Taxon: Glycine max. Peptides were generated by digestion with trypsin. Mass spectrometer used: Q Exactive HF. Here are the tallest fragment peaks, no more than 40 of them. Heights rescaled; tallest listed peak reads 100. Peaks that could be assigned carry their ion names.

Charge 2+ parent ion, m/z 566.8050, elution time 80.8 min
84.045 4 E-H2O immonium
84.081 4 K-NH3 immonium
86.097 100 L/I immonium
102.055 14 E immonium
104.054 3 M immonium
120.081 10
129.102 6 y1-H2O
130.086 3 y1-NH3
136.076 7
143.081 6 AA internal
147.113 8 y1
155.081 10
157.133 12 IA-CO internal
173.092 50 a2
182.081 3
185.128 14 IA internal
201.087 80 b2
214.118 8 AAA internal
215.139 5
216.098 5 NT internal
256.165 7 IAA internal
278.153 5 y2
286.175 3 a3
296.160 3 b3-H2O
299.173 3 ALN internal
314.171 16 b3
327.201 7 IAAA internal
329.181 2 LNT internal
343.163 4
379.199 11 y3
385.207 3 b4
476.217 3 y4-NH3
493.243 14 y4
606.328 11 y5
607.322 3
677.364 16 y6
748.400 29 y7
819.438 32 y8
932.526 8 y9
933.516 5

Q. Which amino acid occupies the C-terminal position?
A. Lysine, written K.

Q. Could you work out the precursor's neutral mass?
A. Evaluating 2 × (m/z − 1.00728) gives 1131.595 Da.

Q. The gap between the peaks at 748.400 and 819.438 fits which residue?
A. Gap of 71.038 observed, consistent with residue mass 71.037 for alanine (A).

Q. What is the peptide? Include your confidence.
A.
#1 AEIAAALNTMK - almost certain, 99%

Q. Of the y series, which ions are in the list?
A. y1, y2, y3, y4, y5, y6, y7, y8 and y9.

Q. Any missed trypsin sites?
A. No.

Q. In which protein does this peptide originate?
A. ATP synthase subunit b', chloroplastic (LOC100527009, C6T308), residues 146 to 156; it is shared, with other genes numbering 1.